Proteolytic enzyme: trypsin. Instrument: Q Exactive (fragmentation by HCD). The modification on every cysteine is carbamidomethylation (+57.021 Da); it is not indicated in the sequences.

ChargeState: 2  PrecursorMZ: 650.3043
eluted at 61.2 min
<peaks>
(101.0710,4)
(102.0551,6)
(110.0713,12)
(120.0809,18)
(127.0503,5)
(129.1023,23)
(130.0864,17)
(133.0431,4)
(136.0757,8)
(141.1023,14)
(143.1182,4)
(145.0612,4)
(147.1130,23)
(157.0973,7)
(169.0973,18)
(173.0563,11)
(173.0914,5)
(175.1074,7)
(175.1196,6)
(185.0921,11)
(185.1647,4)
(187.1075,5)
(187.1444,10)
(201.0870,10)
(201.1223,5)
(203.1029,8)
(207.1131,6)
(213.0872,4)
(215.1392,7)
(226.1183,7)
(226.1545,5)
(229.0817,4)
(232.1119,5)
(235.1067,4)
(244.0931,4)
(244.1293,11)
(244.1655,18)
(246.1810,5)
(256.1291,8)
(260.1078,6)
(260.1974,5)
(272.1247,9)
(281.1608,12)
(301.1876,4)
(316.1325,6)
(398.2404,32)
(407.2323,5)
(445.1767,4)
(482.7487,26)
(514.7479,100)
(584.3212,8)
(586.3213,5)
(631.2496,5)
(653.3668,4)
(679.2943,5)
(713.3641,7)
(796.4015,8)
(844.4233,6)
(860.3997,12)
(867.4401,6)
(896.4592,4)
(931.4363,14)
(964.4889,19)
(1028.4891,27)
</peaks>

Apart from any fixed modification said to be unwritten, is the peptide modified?
Yes, the peptide has oxidation on M6.

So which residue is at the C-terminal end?
K (lysine).

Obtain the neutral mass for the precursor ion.
By the relation M = (m/z − 1.00728) × 2, M is 1298.594 Da.

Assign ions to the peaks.
147.1130: y1 +K; 244.1655: y2 +P; 301.1876: y3 +G; 398.2404: y4 +P; 584.3212: y5 +W; 713.3641: y6 +E; 860.3997: y7 +M[+15.9949]; 931.4363: y8 +A; 1028.4891: y9 +P; 514.7479: y9++; 173.0563: b2 +DG; 272.1247: b3 +V; 129.1023: y1-H2O; 130.0864: y1-NH3; 226.1545: y2-H2O; 796.4015: y7-CH4SO; 867.4401: y8-CH4SO; 964.4889: y9-CH4SO; 482.7487: y9-CH4SO++; 145.0612: a2; 244.1293: a3; 141.1023: internal PA-CO; 157.0973: internal GV; 169.0973: internal PA; 316.1325: internal EW; 445.1767: internal PAM[+15.9949]E; 102.0551: immonium E

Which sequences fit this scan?
DGVPAM[+15.9949]EWPGPK
Reliability: 0.99

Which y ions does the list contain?
y1, y2, y3, y4, y5, y6, y7, y8 and y9.